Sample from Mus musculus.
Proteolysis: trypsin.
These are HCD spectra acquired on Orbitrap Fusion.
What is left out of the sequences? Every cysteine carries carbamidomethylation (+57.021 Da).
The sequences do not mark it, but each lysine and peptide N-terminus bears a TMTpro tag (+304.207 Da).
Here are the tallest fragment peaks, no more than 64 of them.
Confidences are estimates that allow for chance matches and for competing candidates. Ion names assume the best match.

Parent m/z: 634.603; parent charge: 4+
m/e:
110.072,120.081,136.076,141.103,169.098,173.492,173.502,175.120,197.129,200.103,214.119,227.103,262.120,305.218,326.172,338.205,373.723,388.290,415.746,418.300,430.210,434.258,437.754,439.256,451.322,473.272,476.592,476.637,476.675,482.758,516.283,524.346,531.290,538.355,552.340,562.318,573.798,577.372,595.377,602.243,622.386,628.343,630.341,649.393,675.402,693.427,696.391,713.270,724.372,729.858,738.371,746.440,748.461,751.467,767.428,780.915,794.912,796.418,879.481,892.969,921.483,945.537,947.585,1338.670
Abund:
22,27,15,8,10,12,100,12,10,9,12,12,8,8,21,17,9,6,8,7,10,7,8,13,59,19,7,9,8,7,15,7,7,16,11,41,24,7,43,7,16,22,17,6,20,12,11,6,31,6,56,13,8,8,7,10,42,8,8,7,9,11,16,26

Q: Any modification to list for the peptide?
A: The answer is no.

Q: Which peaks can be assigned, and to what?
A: 451.322 (y1), 538.355 (y2), 595.377 (y3), 751.467 (y5), 947.585 (y7), 434.258 (b1), 562.318 (b2), 675.402 (b3), 746.440 (b4), 945.537 (b6), 1338.670 (b9), 738.371 (b10++), 794.912 (b11++), 892.969 (b13++), 921.483 (b14++), 729.858 (b10-NH3++), 197.129 (int PV), 200.103 (int AQ), 214.119 (int GVG), 110.072 (Imm-H), 120.081 (Imm-F), 305.218 (tag ion)

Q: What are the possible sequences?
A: EQLAQAMFDHIPVGVGSK [99%]

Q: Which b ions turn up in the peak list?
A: b1, b2, b3, b4, b6, b9, b10, b11, b13 and b14.

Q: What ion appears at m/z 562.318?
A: The peak at m/z 562.318 is the ion b2, which here means the first 2 residues (EQ), charge 1+.